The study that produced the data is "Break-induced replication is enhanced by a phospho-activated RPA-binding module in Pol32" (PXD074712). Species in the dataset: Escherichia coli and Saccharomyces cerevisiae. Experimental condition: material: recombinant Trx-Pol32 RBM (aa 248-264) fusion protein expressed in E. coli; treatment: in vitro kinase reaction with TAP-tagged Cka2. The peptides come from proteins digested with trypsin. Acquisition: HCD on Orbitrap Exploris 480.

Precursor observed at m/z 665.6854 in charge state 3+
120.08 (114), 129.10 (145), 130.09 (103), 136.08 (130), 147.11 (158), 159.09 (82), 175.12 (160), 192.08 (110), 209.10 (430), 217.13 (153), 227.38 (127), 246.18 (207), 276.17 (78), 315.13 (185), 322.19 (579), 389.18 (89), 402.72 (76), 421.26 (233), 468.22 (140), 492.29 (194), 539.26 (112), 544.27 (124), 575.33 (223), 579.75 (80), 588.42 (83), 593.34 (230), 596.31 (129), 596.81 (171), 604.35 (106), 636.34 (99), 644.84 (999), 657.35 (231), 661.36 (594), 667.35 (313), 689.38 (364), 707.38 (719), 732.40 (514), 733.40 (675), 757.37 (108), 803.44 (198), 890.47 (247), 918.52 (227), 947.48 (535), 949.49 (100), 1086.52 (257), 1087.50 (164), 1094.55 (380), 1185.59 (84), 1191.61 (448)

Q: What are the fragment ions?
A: 120.08 -> F immonium; 175.12 -> y1; 209.10 -> b2; 276.17 -> y2; 322.19 -> b3; 389.18 -> int PFGS; 402.72 -> b8^2+; 421.26 -> b4; 492.29 -> b5; 539.26 -> y11-NH3^2+; 575.33 -> b6-H2O; 593.34 -> b6; 596.31 -> y12^2+; 596.81 -> b12^2+; 604.35 -> y5; 644.84 -> y13^2+; 661.36 -> y6; 689.38 -> b7-H2O; 707.38 -> b7; 732.40 -> y7; 803.44 -> y8; 890.47 -> y9; 947.48 -> y10; 1094.55 -> y11; 1191.61 -> y12

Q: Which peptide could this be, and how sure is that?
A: AHIVATNPPFGSAAGTNITR
Chance of being right: 99%

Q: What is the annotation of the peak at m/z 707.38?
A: At m/z 707.38: b7, corresponding to the first 7 residues (AHIVATN), charge 1+.

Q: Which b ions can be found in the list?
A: b2, b3, b4, b5, b6, b7, b8 and b12.